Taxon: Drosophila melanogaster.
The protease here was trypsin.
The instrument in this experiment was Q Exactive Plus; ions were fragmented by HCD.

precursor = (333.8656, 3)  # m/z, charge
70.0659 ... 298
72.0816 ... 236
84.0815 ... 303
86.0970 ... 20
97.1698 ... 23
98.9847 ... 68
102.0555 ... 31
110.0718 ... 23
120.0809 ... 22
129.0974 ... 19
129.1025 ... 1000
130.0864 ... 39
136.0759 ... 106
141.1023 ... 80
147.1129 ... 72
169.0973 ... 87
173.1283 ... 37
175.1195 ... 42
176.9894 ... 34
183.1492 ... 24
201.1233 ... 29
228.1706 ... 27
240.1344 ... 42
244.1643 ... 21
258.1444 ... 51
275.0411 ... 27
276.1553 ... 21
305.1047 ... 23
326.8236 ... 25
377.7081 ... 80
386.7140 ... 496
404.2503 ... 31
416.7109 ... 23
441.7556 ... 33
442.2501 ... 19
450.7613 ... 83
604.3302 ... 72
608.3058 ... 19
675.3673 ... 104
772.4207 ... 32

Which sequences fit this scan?
VKPAAEKEK (99%)

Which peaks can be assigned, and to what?
70.07	imm. P
72.08	imm. V
84.08	imm. K-17
102.06	imm. E
129.10	y_1-18
130.09	y_1-17
141.10	int(PA-28)
147.11	y_1
169.10	int(PA)
228.17	b_2
240.13	int(PAA)
258.14	y_2-18
276.16	y_2
377.71	y_7-18^2
386.71	y_7^2
404.25	y_3
441.76	y_8-18^2
442.25	y_8-17^2
450.76	y_8^2
604.33	y_5
675.37	y_6
772.42	y_7

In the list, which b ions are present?
b2.

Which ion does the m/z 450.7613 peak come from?
The ion y_8^2 accounts for m/z 450.7613: the last 8 residues (KPAAEKEK), charge 2+.

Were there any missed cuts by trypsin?
missed=1; after K7.